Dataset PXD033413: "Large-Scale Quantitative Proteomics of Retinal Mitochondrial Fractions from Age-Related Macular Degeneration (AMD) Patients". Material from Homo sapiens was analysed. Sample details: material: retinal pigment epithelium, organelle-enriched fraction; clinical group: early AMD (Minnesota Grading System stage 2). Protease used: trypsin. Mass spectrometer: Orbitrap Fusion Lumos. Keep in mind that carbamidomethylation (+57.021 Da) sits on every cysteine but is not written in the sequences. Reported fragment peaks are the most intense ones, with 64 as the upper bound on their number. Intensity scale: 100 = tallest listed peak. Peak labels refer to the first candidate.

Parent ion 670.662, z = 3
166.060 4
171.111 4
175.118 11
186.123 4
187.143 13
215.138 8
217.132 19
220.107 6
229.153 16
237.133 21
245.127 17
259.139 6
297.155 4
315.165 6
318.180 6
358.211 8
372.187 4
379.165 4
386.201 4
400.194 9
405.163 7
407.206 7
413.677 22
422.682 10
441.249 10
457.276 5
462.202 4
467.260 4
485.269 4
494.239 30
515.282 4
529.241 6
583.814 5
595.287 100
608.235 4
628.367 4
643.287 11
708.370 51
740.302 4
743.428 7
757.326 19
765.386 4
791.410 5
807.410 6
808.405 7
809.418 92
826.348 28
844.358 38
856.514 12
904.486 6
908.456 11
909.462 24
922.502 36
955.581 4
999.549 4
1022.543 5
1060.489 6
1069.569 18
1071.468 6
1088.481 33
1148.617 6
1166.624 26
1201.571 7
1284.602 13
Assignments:
| m/z | ion |
|---|---|
| 175.118 | y1 |
| 187.143 | internal LT-CO |
| 215.138 | internal LT |
| 217.132 | internal PF-CO |
| 237.133 | b2 |
| 245.127 | internal PF |
| 259.139 | y2-NH3 |
| 358.211 | internal PFL |
| 379.165 | b6 2+ |
| 400.194 | b3 |
| 407.206 | y3 |
| 413.677 | b7-H2O 2+ |
| 422.682 | b7 2+ |
| 462.202 | b8-H2O 2+ |
| 494.239 | y4 |
| 529.241 | b4 |
| 583.814 | y10 2+ |
| 595.287 | y5 |
| 643.287 | b5 |
| 708.370 | y6 |
| 740.302 | b6-NH3 |
| 757.326 | b6 |
| 791.410 | y7-H2O |
| 809.418 | y7 |
| 826.348 | b7-H2O |
| 844.358 | b7 |
| 904.486 | y8-H2O |
| 922.502 | y8 |
| 1060.489 | a9 |
| 1069.569 | y9 |
| 1088.481 | b9 |
| 1148.617 | y10-H2O |
| 1166.624 | y10 |
| 1201.571 | b10 |
| 1284.602 | b11-H2O |
Top hit: VHYENNSPFLTITSMTR
Confidence in the match: near certain
Runners-up: nothing close
Formula: C88H136N24O28S | Calculated monoisotopic mass: 2008.9677 Da | Matched intensity: 79% | Backbone bonds with an ion: 14 of 16 | Taxon: Homo sapiens | Precursor neutral mass: 2008.964 Da | Residues whose order the peaks leave open: V1-H2, M15-T16